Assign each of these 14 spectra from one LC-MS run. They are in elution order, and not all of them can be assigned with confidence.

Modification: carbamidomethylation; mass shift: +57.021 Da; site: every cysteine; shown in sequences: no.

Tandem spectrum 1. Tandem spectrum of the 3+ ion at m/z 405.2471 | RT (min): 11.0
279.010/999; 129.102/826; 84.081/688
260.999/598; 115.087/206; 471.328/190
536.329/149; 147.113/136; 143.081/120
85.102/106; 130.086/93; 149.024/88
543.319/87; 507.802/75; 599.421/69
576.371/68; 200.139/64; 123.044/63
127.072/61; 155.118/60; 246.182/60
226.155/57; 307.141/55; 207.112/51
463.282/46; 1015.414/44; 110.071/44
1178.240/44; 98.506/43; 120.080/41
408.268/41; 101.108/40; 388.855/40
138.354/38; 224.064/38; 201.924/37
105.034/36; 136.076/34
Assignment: KAASGEAKPKVK - 99%
Mods: none
Formula: C53H96N16O16
Precursor error: +0.4 ppm
Share of listed intensity explained: 42%
Assigned peaks:
147.11,y1
246.18,y2
471.33,y4
599.42,y5
507.80,y10++
543.32,y11++
200.14,b2
129.10,y1-H2O
130.09,y1-NH3
101.11,a1
84.08,K-NH3 immonium

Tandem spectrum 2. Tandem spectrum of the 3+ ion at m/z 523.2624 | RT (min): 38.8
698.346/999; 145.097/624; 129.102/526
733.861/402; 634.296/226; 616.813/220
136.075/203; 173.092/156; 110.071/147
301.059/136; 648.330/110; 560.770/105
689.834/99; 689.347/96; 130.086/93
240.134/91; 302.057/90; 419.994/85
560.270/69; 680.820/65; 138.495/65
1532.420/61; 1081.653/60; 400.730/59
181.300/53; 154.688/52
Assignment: TAYLRAEDSEREK - 90%
Mods: none
Formula: C65H106N20O25
Precursor error: +1.0 ppm
Share of listed intensity explained: 74%
Assigned peaks:
648.33,y5
560.27,y9++
616.81,y10++
698.35,y11++
733.86,y12++
173.09,b2
129.10,y1-H2O
130.09,y1-NH3
689.35,y11-H2O++
689.83,y11-NH3++
145.10,a2
136.08,Y immonium

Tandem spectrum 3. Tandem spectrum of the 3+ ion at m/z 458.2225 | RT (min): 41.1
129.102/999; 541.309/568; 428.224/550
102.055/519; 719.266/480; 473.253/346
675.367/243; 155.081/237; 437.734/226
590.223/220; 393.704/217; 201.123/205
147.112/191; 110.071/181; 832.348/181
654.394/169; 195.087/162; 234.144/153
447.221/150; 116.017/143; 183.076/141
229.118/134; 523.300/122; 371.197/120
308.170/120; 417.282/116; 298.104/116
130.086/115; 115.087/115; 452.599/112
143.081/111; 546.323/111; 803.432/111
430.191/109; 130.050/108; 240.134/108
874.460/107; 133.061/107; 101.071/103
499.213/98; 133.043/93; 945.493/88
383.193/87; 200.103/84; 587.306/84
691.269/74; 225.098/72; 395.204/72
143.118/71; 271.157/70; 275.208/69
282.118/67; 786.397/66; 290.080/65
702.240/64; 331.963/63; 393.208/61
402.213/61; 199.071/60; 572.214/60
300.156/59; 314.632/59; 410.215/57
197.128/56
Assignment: KGDECELLGHSK - 99%
Mods: only the fixed ones
Formula: C56H93N17O21S
Precursor error: +0.3 ppm
Share of listed intensity explained: 52%
Assigned peaks:
147.11,y1
234.14,y2
428.22,y4
541.31,y5
271.16,y5++
654.39,y6
430.19,b4
590.22,b5
719.27,b6
832.35,b7
129.10,y1-H2O
130.09,y1-NH3
410.22,y4-H2O
523.30,y5-H2O
572.21,b5-H2O
702.24,b6-NH3
691.27,a6
282.12,internal-GHS
308.17,internal-LGH
395.20,internal-LGHS
102.06,E immonium
110.07,H immonium
133.04,C(cam) immonium
Looks chimeric with: EADLAAQEEAAKK [z=3] - y2 275.21, y4 417.28, y5 546.32, y6 675.37, y8 874.46, y9 945.49

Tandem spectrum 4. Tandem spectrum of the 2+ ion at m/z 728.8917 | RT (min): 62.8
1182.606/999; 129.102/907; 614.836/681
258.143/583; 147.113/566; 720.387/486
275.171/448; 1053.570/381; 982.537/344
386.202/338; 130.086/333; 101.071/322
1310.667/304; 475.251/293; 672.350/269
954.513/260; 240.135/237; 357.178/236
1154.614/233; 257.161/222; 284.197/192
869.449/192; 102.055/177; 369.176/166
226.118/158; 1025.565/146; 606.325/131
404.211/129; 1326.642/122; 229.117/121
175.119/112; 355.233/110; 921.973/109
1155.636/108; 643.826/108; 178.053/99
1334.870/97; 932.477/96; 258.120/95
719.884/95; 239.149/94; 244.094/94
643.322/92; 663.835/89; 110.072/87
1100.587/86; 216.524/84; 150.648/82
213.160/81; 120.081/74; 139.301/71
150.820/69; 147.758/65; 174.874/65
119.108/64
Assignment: IDQLNRELAEQK - 99%
Mods: none
Formula: C61H105N19O22
Precursor error: +0.5 ppm
Share of listed intensity explained: 74%
Assigned peaks:
147.11,y1
275.17,y2
404.21,y3
475.25,y4
614.84,y10++
672.35,y11++
229.12,b2
357.18,b3
869.45,b7
982.54,b8
1053.57,b9
1182.61,b10
1310.67,b11
129.10,y1-H2O
130.09,y1-NH3
257.16,y2-H2O
258.14,y2-NH3
386.20,y3-H2O
606.33,y10-NH3++
663.84,y11-NH3++
1154.61,a10
719.88,prec-H2O++
720.39,prec-NH3++
244.09,internal-DQ
101.07,Q immonium
102.06,E immonium

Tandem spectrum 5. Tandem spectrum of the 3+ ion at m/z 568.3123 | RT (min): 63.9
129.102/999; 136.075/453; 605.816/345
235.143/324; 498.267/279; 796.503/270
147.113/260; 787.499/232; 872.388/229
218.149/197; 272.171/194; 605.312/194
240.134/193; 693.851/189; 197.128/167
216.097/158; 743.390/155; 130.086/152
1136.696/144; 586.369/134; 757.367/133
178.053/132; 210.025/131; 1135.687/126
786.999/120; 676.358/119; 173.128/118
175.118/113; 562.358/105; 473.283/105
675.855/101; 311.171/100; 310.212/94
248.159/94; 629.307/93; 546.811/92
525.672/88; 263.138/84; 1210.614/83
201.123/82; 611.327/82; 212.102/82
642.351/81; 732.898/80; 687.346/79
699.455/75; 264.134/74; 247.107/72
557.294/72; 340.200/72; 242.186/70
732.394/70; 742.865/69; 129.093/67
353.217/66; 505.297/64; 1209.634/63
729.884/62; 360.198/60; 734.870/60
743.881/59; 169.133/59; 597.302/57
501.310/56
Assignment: (-17.03)-QKLEEKRAFDSAVAK - 90%
Mods: cyclisation to pyroglutamate on the N-terminus
Formula: C75H123N21O24
Precursor error: +5.9 ppm
Share of listed intensity explained: 37%
Assigned peaks:
147.11,y1
218.15,y2
546.81,y10++
611.33,y11++
675.86,y12++
732.39,y13++
240.13,b2
353.22,b3
693.85,b12++
743.39,b13++
129.10,y1-H2O
130.09,y1-NH3
201.12,y2-NH3
1210.61,b10-H2O
605.82,b10-H2O++
734.87,b13-NH3++
676.36,y12++ isotope
732.90,y13++ isotope
Looks chimeric with: KPVLKPNKPLILANR [z=3] - y1 175.12, y3 360.20, y4 473.28, y5 586.37, y7 796.50, y10 1135.69

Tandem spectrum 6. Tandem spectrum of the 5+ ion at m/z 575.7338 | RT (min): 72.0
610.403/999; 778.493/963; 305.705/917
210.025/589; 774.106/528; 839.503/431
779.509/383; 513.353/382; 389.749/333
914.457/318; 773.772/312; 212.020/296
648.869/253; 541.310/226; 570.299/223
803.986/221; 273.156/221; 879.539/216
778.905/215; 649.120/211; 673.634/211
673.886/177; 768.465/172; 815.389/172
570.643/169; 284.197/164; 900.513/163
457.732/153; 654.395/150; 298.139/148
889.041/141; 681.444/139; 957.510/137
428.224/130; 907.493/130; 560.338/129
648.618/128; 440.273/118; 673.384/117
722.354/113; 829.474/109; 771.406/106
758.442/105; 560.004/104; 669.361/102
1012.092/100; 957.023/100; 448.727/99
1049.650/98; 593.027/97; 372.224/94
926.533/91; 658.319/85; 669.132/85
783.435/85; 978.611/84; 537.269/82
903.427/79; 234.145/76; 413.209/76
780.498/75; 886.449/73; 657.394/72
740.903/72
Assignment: ALVSGKPAESSAVAATEKKAVTPAPPIKR - 90%
Mods: none
Formula: C127H220N36O39
Precursor error: -0.4 ppm
Share of listed intensity explained: 53%
Assigned peaks:
513.35,y4
610.40,y5
305.71,y5++
681.44,y6
778.49,y7
389.75,y7++
879.54,y8
440.27,y8++
978.61,y9
1049.65,y10
768.47,y14++
803.99,y15++
839.50,y16++
560.00,y16+++
889.04,y17++
593.03,y17+++
773.77,y23+++
284.20,b3
273.16,internal-SGK
298.14,internal-PAE
372.22,internal-VSGK
560.34,y16+++ isotope
774.11,y23+++ isotope

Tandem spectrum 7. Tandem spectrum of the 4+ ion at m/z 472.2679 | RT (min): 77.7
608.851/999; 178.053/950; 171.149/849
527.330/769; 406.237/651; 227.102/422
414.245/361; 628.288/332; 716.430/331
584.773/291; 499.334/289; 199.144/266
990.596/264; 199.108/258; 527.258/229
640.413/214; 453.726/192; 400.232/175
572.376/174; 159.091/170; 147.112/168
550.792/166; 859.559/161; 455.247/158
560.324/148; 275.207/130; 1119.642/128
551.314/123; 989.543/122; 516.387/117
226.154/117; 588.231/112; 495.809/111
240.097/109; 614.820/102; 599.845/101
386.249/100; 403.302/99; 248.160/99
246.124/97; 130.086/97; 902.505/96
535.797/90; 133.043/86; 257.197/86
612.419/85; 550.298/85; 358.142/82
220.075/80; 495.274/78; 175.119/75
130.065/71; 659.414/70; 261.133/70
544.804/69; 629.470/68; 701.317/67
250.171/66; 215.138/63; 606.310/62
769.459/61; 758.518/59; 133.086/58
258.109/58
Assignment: GRTVIIEQSWGSPKVTK - 99%
Mods: none
Formula: C84H140N24O25
Precursor error: +0.2 ppm
Share of listed intensity explained: 29%
Assigned peaks:
147.11,y1
248.16,y2
572.38,y5
659.41,y6
716.43,y7
902.51,y8
989.54,y9
495.27,y9++
414.25,b4
527.33,b5
640.41,b6
769.46,b7
130.09,y1-NH3
550.30,y10-H2O++
550.79,y10-NH3++
614.82,y11-H2O++
386.25,a4
499.33,a5
612.42,a6
159.09,W immonium

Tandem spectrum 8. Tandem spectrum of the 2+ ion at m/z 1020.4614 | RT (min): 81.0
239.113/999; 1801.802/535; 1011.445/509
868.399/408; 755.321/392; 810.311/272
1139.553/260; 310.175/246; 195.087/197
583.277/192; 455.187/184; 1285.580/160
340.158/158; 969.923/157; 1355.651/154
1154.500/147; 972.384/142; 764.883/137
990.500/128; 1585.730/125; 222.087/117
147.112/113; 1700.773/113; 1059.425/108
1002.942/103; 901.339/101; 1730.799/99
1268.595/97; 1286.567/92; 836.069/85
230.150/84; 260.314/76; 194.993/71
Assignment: THTDTESEASILGDSGEYK - 90%
Mods: none
Formula: C84H130N22O37
Precursor error: +5.6 ppm
Share of listed intensity explained: 78%
Assigned peaks:
147.11,y1
310.18,y2
583.28,y5
755.32,y7
868.40,y8
1139.55,y11
1268.60,y12
1355.65,y13
1585.73,y15
1700.77,y16
1801.80,y17
969.92,y18++
239.11,b2
340.16,b3
455.19,b4
901.34,b8
972.38,b9
1059.43,b10
1285.58,b12
1154.50,b11-H2O
1011.45,prec-H2O++

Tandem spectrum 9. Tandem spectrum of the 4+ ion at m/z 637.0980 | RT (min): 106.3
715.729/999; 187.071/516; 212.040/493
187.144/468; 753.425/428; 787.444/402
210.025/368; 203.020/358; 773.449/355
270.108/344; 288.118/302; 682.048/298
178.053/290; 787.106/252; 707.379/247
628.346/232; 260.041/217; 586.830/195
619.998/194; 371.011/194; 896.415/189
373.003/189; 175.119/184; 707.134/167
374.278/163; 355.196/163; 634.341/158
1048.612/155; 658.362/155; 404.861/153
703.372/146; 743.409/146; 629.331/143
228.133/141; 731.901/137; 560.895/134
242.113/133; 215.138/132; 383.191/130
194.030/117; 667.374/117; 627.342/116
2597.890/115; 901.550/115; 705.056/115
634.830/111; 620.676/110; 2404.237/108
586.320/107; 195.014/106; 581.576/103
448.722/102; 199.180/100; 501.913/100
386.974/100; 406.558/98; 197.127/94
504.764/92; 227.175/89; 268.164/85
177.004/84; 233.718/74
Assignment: DATLTALDRGQQQVFKGLNDKVK - 90%
Mods: none
Formula: C110H185N33O36
Precursor error: -1.2 ppm
Share of listed intensity explained: 39%
Assigned peaks:
374.28,y3
773.45,y7
901.55,y8
1048.61,y9
620.68,y16+++
658.36,y17+++
682.05,y18+++
715.73,y19+++
753.43,y20+++
787.11,y21+++
187.07,b2
288.12,b3
586.32,y5-NH3
270.11,b3-H2O
383.19,b4-H2O
787.44,y21+++ isotope

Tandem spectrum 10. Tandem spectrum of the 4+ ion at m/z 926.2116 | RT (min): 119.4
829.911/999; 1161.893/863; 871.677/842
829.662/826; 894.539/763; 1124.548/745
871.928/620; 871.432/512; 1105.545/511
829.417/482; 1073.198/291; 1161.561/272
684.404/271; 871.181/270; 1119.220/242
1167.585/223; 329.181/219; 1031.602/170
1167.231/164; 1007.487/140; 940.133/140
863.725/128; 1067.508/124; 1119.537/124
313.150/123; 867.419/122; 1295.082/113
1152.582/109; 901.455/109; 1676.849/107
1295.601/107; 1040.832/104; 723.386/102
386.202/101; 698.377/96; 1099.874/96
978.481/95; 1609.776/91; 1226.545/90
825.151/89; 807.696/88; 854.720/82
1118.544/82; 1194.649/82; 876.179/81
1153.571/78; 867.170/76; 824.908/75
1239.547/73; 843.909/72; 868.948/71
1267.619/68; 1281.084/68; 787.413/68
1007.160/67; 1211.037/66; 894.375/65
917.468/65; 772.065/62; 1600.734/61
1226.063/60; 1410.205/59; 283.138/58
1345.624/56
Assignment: TEQGPPSSEYIFERESKYGAHNYHPLPVALER - 60%; or anything else - 40%
Assigned peaks:
684.40,y6
894.54,y8
1031.60,y9
723.39,y12++
787.41,y14++
868.95,y15++

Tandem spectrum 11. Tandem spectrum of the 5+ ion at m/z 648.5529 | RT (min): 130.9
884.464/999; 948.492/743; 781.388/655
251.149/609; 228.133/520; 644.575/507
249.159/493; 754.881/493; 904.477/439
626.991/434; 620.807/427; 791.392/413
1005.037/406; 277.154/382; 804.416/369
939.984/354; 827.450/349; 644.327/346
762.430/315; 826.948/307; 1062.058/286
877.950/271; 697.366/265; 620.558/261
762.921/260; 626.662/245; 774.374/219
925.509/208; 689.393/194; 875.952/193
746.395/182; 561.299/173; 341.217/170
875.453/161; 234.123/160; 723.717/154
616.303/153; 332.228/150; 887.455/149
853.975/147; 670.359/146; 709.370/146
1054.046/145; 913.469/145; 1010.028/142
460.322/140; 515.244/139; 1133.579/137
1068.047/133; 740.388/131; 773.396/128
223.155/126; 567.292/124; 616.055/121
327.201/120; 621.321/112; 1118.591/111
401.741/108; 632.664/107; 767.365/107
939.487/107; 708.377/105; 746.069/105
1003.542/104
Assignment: IYLTADNLVLNLQDESFTRGSDSLIKGKK - 90%
Mods: none
Formula: C143H236N38O47
Precursor error: +1.1 ppm
Share of listed intensity explained: 49%
Assigned peaks:
332.23,y3
460.32,y4
762.43,y14++
826.95,y15++
884.46,y16++
948.49,y17++
632.66,y17+++
1005.04,y18++
670.36,y18+++
1062.06,y19++
708.38,y19+++
1118.59,y20++
746.07,y20+++
277.15,b2
791.39,b7
904.48,b8
1003.54,b9
875.45,y16-H2O++
875.95,y16-NH3++
939.49,y17-H2O++
939.98,y17-NH3++
774.37,b7-NH3
887.46,b8-NH3
249.16,a2
228.13,internal-NL
327.20,internal-NLV
341.22,internal-LNL
827.45,y15++ isotope

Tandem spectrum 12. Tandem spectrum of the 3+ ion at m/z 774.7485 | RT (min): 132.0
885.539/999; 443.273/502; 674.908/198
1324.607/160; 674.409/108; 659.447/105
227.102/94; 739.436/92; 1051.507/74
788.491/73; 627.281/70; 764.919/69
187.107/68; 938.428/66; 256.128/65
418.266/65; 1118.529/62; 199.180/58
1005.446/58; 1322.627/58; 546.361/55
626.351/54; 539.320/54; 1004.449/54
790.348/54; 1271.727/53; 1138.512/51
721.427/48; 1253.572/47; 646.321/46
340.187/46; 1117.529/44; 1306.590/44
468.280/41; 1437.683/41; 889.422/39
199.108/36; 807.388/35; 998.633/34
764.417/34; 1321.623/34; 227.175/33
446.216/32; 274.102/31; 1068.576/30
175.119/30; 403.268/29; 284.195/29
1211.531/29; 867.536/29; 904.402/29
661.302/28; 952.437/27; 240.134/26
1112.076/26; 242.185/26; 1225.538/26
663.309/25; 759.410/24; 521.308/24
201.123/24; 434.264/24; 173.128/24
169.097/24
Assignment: VSSFEEKMISDAIPELKASIK - 99%
Mods: none
Formula: C103H172N24O34S
Precursor error: +2.1 ppm
Share of listed intensity explained: 67%
Assigned peaks:
418.27,y4
546.36,y5
659.45,y6
788.49,y7
885.54,y8
443.27,y8++
998.63,y9
1271.73,y12
1068.58,y19++
1112.08,y20++
187.11,b2
807.39,b7
938.43,b8
1051.51,b9
1253.57,b11
627.28,b11++
1324.61,b12
1437.68,b13
242.19,y2-H2O
201.12,y4-NH3++
867.54,y8-H2O
434.26,y8-H2O++
169.10,b2-H2O
256.13,b3-H2O
1306.59,b12-H2O
199.11,internal-PE-CO
227.10,internal-PE
274.10,internal-SDA
340.19,internal-IPE
468.28,internal-PELK
539.32,internal-PELKA
626.35,internal-PELKAS

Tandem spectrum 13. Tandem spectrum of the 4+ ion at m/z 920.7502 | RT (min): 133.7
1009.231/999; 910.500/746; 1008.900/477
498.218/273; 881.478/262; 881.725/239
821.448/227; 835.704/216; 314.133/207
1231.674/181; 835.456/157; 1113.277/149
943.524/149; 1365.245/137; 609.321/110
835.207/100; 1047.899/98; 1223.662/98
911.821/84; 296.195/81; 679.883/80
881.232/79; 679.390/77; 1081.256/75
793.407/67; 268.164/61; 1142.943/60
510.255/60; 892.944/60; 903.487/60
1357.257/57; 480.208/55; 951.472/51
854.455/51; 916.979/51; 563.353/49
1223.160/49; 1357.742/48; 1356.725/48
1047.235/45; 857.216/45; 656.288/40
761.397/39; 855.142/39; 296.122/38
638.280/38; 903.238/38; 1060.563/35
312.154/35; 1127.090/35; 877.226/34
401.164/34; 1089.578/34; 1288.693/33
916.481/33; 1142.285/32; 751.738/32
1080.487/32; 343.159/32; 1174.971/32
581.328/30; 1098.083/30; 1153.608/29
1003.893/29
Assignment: ASPSPTDPVVPAVPIGPPPAGFRDILLREGPEGFAR - 90%
Mods: none
Formula: C168H263N45O48
Precursor error: +5.3 ppm
Share of listed intensity explained: 77%
Assigned peaks:
1357.74,y12
679.39,y12++
916.98,y16++
1098.08,y20++
1231.67,y23++
821.45,y23+++
854.46,y24+++
1365.25,y26++
910.50,y26+++
943.52,y27+++
1008.90,y29+++
1047.24,y30+++
1113.28,y32+++
1142.29,y33+++
881.23,y34++++
343.16,b4
656.29,b7
951.47,b10
1089.58,y20-NH3++
1223.16,y23-NH3++
1356.73,y26-NH3++
638.28,b7-H2O
1153.61,b24-NH3++
916.48,prec-NH3++++
268.16,internal-VPA
296.12,internal-PTD-H2O
296.20,internal-PVV
312.15,internal-DPV
314.13,internal-PTD
401.16,internal-SPTD
498.22,internal-PSPTD
510.26,internal-PTDPV
563.35,internal-PVVPAV
609.32,internal-PTDPVV
881.48,y34++++ isotope
881.73,y34++++ 2nd isotope
1009.23,y29+++ isotope
1223.66,y23-NH3++ isotope

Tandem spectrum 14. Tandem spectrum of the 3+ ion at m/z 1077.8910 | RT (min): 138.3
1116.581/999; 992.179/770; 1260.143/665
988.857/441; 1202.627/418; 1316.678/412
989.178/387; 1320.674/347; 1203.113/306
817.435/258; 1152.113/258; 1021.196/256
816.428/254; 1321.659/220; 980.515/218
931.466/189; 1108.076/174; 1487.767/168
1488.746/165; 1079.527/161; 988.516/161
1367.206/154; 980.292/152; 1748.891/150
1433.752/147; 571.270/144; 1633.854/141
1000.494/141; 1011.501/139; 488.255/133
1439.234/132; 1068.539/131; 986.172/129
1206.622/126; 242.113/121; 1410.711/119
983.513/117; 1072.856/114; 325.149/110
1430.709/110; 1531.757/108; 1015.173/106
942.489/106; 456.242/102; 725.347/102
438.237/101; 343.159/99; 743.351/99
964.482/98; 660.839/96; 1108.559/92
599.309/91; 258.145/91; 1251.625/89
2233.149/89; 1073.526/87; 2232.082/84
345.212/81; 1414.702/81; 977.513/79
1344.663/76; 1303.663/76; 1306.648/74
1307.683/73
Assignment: VASPGSTIDTAPLSSVDSLINKFDSQLGGQAR - 99%
Mods: none
Formula: C138H227N39O50
Precursor error: +2.9 ppm
Share of listed intensity explained: 62%
Assigned peaks:
488.26,y5
816.43,y8
931.47,y9
1206.62,y11
1320.67,y12
660.84,y12++
1433.75,y13
1633.85,y15
817.44,y15++
1748.89,y16
1011.50,y19++
1116.58,y21++
1152.11,y22++
1202.63,y23++
1260.14,y24++
1316.68,y25++
1367.21,y26++
1410.71,y27++
1439.23,y28++
1487.77,y29++
992.18,y29+++
258.15,b3
1000.49,b11
1108.08,y21-NH3++
1251.63,y24-NH3++
1307.68,y25-H2O++
1430.71,y28-NH3++
1079.53,b12-H2O
242.11,internal-SPG
343.16,internal-PGST
456.24,internal-PGSTI
571.27,internal-PGSTID

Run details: The study covers Homo sapiens and Mus musculus. The sample was digested using trypsin. Data acquired on Q Exactive.